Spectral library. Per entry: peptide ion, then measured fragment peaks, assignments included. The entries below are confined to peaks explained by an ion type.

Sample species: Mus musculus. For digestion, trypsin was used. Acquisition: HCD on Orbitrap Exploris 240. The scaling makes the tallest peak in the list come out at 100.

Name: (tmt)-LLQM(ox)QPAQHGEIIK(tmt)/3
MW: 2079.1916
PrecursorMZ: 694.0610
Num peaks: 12
110.070 100 imm H
230.166 68 whole tag
343.249 13 b1
376.270 59 y1
456.330 12 b2
463.280 15 y6²⁺
489.353 23 y2
584.387 41 b3
602.435 14 y3
731.475 14 y4
788.496 64 y5
795.479 40 b5-CH4SO
Conf.: firm

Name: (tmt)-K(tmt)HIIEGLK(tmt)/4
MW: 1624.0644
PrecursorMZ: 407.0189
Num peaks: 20
110.070 10 imm H
230.167 13 whole tag
242.163 4 b2³⁺
245.180 1 y2²⁺
279.858 1 b3³⁺
294.213 11 b1²⁺
362.742 100 b2²⁺
376.270 46 y1
419.283 39 b3²⁺
475.824 7 b4²⁺
489.353 7 y2
540.343 6 b5²⁺
546.373 20 y3
559.424 1 a1
568.855 7 b6²⁺
587.419 7 b1
657.403 8 y4-H2O
675.413 15 y4
724.476 4 b2
788.495 1 y5
Conf.: firm

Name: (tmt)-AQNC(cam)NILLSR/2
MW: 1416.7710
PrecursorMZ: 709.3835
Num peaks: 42
112.085 9 imm R-NH3
133.041 4 imm C(cam)
158.090 12 y1-NH3
175.116 52 y1
227.172 5 int IL
230.166 58 whole tag
245.121 16 y2-NH3
262.147 12 y2
273.208 19 a1
275.077 9 int NC(cam)
301.202 26 b1
358.203 7 y3-NH3
375.229 10 y3
388.159 4 int C(cam)NI
389.118 4 int NC(cam)N
401.265 7 a2
429.259 23 b2
488.312 12 y4
502.200 6 int NC(cam)NI
543.301 22 b3
601.394 8 y5
675.333 9 a4
698.408 7 y6-NH3
700.375 11 precursor-H2O²⁺
700.869 17 precursor-NH3²⁺
703.328 22 b4
715.434 9 y6
789.374 13 a5
800.342 6 b5-NH3
817.369 100 b5
875.462 12 y7
902.457 25 a6
913.425 6 b6-NH3
930.451 58 b6
972.477 7 y8-NH3
989.503 21 y8
1015.540 5 a7
1026.504 5 b7-NH3
1043.533 35 b7
1100.534 9 y9-NH3
1117.559 28 y9
1156.615 8 b8
Conf.: firm